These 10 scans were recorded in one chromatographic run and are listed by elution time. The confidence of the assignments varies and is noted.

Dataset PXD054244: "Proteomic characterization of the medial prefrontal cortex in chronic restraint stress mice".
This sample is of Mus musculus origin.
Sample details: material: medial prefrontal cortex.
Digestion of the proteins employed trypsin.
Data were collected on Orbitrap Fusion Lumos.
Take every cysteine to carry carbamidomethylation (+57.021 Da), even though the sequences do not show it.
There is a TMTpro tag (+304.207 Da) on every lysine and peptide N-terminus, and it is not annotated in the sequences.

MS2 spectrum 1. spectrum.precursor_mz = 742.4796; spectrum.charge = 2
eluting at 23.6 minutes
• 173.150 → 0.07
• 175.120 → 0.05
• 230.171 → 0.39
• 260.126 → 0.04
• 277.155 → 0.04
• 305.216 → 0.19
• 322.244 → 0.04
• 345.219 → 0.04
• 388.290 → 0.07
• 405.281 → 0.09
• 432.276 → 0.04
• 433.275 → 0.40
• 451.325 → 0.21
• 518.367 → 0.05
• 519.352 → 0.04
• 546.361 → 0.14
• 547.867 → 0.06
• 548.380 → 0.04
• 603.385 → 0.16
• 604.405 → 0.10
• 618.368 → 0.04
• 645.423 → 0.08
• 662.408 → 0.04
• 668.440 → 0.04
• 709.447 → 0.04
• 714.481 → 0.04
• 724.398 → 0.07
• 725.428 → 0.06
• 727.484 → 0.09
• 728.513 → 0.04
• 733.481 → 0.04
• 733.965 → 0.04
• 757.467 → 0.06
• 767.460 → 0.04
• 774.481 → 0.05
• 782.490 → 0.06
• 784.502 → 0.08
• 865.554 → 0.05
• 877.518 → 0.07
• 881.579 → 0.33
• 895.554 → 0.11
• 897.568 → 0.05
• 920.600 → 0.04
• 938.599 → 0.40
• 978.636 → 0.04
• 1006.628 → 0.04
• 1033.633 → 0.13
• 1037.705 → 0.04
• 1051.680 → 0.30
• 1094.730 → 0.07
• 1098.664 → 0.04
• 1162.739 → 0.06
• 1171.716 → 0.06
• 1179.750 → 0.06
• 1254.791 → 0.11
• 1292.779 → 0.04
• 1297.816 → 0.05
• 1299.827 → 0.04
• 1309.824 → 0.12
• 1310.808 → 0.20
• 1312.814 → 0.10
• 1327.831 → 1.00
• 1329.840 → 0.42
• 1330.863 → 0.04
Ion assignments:
305.216  intact tag
405.281  a1
433.275  b1
451.325  y1
518.367  a2
546.361  b2
645.423  b3
733.481  p-H2O(2+)
733.965  p-NH3(2+)
938.599  y5
1033.633  b6
1051.680  y6
Potential peptides:
#1 QLVQFIK [less likely]

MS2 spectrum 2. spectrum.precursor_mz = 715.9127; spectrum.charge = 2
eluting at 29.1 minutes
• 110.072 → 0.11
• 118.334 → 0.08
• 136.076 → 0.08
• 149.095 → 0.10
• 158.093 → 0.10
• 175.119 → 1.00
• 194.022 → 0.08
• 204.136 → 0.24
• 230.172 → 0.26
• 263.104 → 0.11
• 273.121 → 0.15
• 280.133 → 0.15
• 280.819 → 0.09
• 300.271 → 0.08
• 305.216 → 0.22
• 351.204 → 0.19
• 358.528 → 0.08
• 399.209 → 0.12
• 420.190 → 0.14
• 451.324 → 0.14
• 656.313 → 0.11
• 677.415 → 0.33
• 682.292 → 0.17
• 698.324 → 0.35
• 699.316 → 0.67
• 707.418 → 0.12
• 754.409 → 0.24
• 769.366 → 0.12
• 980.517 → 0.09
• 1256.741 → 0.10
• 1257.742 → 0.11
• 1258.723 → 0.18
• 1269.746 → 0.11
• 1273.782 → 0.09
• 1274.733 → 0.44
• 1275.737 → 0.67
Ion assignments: none made
Potential peptides: none found

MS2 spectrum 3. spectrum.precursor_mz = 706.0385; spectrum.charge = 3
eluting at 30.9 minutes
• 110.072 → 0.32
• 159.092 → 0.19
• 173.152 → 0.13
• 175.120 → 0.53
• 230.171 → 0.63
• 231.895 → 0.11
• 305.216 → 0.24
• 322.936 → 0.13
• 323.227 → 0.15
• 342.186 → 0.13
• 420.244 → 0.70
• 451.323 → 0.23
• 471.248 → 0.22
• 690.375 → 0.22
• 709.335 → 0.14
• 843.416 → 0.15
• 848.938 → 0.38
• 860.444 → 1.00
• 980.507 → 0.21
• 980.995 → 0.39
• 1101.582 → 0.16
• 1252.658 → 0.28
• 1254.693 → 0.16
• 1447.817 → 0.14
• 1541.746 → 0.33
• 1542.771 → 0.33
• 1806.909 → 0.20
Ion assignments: none made
Potential peptides: no peptide assigned

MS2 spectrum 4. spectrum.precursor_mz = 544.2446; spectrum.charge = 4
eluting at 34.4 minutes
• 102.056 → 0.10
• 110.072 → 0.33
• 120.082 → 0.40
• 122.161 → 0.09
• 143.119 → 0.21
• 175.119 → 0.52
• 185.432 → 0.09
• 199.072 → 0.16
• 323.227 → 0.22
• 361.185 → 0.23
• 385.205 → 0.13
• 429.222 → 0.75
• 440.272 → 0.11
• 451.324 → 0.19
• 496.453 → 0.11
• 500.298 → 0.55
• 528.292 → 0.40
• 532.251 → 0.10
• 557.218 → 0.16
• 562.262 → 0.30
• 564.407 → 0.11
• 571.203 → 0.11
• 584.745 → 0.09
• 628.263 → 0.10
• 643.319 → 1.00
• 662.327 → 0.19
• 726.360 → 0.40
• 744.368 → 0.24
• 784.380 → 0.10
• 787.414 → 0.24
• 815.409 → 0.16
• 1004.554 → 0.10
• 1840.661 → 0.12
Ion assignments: none made
Potential peptides: unidentified

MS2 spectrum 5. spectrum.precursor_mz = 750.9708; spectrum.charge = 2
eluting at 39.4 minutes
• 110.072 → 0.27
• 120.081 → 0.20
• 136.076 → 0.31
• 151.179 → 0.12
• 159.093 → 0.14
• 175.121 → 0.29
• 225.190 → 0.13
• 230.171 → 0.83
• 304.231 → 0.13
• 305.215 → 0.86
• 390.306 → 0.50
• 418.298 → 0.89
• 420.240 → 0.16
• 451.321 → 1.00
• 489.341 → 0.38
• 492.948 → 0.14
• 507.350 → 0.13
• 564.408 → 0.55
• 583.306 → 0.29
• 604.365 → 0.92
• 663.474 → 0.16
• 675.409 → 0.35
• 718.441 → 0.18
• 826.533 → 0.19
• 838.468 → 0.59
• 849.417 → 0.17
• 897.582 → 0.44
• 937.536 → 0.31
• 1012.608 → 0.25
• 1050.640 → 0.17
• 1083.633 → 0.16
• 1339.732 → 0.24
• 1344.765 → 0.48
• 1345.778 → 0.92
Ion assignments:
136.076  imm. Y
305.215  intact tag
390.306  a1
418.298  b1
451.321  y1
564.408  y2
604.365  b3
663.474  y3
675.409  b4
826.533  y4
838.468  b5
897.582  y5
937.536  b6
1083.633  y7
Potential peptides:
#1 IDAAYVLK [about even]
#2 IDAAVYLK [less likely]
#3 IADAVYLK [less likely]
These differ by one swap of neighbours.

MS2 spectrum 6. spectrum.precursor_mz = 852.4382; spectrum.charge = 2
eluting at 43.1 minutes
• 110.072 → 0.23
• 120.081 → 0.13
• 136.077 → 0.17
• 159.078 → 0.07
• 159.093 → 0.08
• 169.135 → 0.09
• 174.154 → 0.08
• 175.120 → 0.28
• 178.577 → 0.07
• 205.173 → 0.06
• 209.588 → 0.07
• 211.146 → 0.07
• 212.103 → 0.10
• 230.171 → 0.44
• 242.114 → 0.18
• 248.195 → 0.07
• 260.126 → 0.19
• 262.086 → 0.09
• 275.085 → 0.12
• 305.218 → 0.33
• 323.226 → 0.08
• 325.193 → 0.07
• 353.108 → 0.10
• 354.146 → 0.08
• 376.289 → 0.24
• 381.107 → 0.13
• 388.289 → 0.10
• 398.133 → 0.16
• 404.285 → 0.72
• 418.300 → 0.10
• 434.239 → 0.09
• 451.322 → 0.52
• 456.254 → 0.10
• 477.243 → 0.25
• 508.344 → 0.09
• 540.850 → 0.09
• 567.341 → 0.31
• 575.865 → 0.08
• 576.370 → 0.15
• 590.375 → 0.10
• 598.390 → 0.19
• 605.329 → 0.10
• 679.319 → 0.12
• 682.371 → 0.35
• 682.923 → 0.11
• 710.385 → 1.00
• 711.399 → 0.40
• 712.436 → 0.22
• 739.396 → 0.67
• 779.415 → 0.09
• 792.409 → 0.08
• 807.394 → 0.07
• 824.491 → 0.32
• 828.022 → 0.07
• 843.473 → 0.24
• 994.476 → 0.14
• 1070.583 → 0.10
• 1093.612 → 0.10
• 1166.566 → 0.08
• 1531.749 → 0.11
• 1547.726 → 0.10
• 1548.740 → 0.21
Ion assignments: none made
Potential peptides: none found

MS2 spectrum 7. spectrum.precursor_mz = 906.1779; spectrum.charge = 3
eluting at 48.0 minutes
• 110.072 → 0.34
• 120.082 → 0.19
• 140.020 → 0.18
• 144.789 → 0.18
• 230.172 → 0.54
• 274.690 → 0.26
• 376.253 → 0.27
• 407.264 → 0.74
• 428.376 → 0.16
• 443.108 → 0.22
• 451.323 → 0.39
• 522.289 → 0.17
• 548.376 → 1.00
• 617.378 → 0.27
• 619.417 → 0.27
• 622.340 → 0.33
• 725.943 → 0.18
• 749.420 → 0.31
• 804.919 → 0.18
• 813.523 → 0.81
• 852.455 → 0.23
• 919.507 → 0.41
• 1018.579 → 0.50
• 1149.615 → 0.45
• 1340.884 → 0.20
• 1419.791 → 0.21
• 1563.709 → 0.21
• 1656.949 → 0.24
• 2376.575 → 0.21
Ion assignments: none made
Potential peptides: unassigned

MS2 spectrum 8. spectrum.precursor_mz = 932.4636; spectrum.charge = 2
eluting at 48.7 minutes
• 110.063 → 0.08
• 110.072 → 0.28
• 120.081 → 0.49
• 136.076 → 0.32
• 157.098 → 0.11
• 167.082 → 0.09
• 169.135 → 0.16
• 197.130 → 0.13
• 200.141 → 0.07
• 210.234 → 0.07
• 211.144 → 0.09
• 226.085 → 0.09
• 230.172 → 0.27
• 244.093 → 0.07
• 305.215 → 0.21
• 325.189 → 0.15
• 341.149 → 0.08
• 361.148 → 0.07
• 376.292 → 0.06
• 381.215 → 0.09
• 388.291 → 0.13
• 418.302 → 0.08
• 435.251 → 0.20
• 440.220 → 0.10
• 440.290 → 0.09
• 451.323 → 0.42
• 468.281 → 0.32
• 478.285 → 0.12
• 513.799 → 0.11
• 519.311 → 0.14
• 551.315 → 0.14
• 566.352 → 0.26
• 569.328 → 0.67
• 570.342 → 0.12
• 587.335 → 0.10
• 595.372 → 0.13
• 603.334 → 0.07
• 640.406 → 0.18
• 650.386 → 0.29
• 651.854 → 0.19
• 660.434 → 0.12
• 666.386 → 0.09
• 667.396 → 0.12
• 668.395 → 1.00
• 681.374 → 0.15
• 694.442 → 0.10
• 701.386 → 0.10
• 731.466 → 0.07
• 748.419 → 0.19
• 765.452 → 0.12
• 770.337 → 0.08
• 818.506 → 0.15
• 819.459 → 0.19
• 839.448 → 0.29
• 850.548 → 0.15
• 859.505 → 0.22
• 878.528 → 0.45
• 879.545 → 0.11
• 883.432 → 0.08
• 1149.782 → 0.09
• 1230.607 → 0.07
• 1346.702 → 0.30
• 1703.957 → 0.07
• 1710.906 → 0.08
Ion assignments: none made
Potential peptides: no peptide assigned

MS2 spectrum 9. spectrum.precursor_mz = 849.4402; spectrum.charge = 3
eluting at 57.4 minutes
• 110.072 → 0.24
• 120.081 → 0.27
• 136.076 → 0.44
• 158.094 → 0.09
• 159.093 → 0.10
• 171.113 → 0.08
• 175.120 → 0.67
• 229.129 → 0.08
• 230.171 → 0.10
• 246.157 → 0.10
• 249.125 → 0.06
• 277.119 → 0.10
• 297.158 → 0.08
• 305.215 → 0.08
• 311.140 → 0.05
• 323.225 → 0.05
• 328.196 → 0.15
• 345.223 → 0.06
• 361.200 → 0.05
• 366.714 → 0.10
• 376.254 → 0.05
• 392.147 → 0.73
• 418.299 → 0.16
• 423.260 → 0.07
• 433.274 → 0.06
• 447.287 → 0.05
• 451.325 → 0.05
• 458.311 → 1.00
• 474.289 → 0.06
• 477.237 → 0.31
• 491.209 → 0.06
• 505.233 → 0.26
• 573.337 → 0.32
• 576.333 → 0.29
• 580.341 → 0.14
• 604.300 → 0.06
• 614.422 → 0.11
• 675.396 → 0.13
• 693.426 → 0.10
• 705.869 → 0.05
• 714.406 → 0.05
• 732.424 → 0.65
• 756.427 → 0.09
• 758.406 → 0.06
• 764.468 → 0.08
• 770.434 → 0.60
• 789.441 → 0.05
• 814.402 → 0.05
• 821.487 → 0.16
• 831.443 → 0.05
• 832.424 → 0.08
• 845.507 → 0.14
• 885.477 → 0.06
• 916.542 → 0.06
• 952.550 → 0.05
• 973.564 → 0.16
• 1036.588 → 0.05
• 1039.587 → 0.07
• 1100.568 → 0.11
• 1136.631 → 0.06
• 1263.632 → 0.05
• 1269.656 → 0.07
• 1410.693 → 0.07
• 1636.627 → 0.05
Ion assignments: none made
Potential peptides: none found
Some peaks fit a peptide that may have been co-isolated: QFIAGLTELNDSPVPLELER (3+, m/z 849.14): y1 175.120, b2 580.341, b3 693.426, y6 756.427, b4 764.468, b5 821.487, y8 952.550

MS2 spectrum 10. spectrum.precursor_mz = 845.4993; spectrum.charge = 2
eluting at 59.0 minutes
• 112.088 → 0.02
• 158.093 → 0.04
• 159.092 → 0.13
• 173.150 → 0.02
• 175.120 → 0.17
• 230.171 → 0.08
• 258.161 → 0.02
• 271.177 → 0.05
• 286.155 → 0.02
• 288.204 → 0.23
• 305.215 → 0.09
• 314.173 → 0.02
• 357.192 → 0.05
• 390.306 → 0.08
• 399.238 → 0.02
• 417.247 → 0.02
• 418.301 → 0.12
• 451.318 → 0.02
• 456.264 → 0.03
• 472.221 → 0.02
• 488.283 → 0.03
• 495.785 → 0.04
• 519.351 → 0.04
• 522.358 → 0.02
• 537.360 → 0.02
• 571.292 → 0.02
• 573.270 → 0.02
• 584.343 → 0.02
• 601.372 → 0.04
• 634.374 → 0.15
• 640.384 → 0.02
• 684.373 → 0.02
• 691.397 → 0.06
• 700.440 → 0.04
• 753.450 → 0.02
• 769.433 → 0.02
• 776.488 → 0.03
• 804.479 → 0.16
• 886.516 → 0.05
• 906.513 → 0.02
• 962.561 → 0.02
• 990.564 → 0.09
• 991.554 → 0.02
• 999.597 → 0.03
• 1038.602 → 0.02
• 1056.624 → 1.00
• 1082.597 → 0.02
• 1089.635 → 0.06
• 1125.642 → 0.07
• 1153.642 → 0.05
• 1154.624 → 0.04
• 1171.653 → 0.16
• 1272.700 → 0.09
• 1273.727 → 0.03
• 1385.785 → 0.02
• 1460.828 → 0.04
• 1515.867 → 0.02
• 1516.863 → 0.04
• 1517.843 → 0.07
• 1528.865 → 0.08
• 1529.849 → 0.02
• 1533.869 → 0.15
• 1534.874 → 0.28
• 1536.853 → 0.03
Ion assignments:
112.088  imm. R-NH3
158.093  y1-NH3
175.120  y1
271.177  y2-NH3
288.204  y2
305.215  intact tag
314.173  int. IAE
390.306  a1
399.238  y3-H2O
417.247  y3
418.301  b1
488.283  y4
519.351  a2
584.343  y5-NH3
601.372  y5
1089.635  b7
1125.642  y10-H2O
1272.700  y11
1515.867  b11
Potential peptides:
#1 LELLVGCIAELR [more likely than not]